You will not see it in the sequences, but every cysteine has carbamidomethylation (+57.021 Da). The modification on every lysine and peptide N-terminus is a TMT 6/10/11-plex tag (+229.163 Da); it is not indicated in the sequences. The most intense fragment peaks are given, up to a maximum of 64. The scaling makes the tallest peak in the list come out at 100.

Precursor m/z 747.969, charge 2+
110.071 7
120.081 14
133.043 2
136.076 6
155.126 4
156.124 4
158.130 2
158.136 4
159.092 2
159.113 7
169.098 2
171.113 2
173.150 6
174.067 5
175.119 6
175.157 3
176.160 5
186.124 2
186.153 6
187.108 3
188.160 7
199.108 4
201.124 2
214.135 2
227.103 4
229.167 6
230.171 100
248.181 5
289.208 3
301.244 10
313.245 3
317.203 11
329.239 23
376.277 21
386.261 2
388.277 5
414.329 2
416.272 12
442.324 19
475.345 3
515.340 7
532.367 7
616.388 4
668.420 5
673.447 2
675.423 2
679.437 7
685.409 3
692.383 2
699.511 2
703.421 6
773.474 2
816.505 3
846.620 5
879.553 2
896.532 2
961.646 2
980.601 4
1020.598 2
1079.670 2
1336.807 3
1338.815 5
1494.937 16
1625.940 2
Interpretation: SVVTSIFGVK (confident, 99%)
Modified residues: only the fixed ones
Formula: C64[13C]8H121N13[15N]2O18
Monoisotopic mass: 1493.9223 Da
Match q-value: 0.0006
Source protein: Isoleucine--tRNA ligase, cytoplasmic (IARS1, P41252)
Location: 1116-1125
Taxon: Homo sapiens
Order taken from the database: none
Fragment assignments:
- imm F, 120.081
- whole tag, 230.171
- a1, 289.208
- b1, 317.203
- y1, 376.277
- a2, 388.277
- b2, 416.272
- y2, 475.345
- b3, 515.340
- y3, 532.367
- b4, 616.388
- a5, 675.423
- y4, 679.437
- b5-18, 685.409
- b5, 703.421
- b6, 816.505
- y6, 879.553
- y7, 980.601
- b8, 1020.598
- y8, 1079.670
- parent, 1494.937

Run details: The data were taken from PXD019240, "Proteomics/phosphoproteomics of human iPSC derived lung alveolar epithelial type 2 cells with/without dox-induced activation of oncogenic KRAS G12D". Organism(s): Homo sapiens. Conditions of this sample: strain: iPSC line with NKX2-1 GFP and SFTPC tdTomato reporters; material: iPSC-derived alveolar epithelial type 2 cells; genotype: doxycycline-inducible KRAS G12D in AAVS1; extract: whole proteome; tmt mix: doxycycline vs vehicle. Protease for the digest: trypsin. Data were collected on Q Exactive HF-X. The peak lists were processed by MaxQuant, which moves fragments of known charge to their 1+ m/z.